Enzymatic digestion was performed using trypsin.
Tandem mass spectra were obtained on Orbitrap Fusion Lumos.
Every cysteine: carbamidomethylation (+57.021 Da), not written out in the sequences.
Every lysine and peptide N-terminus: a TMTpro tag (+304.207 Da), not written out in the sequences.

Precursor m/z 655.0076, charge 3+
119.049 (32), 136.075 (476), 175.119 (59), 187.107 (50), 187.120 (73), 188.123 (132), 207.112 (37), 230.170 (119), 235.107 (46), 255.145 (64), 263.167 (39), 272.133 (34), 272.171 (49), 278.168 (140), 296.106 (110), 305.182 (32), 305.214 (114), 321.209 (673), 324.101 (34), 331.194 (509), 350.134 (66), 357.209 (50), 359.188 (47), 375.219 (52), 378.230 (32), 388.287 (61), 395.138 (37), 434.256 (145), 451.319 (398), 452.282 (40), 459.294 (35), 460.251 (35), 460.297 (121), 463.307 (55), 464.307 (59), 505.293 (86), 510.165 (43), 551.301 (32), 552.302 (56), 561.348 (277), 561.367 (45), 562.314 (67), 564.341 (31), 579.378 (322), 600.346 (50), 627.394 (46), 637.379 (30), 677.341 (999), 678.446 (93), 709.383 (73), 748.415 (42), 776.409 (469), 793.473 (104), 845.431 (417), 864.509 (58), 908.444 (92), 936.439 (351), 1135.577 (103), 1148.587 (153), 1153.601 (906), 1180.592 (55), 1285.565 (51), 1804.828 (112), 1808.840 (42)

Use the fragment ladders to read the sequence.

Taking the precursor at m/z 655.0076 with its charge of 3+, we get a neutral mass of 1962.001 Da.

y ions read from the C-terminal end; the starting point is water plus a proton (19.018):
y1 451.319: +432.301 = K(+304.21)
y2 579.378: +128.059 = Q
y3 678.446: +99.068 = V
y4 793.473: +115.027 = D
y5 864.509: +71.036 = A
From the last y ion to the whole peptide (MH+): 1098.50 = unidentified residues

The b ladder begins at 1.007 (a proton) and is read from the N-terminus:
b1 434.256: +433.249 = E with the terminal +304.21
b2 505.293: +71.037 = A
b3 562.314: +57.021 = G
b4 677.341: +115.027 = D
b5 776.409: +99.068 = V
b6 936.439: +160.030 = C(+57.02)
b ion 1285.565: +349.126 = perhaps W + Y (order unknown)
The whole peptide (MH+ - H2O) lies 659.43 above the last b ion, matching unidentified residues

b 936.439 plus y 864.509 differs from the neutral mass plus two protons by 163.07 = Y

The peptide in the match is EAGDVCYADVQK, at 1962.001 Da by calculation.

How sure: 99%
Explained peaks: Imm-Y at 136.075, cleaved tag at 305.214, internal YAD at 350.134, internal CYA at 395.138, b1 at 434.256, y1 at 451.319, b2 at 505.293, internal CYAD at 510.165, y2-H2O at 561.367, b3 at 562.314, y2 at 579.378, b4 at 677.341, y3 at 678.446, a5 at 748.415, b5 at 776.409, y4 at 793.473, y5 at 864.509, a6 at 908.444, b6 at 936.439, b9 at 1285.565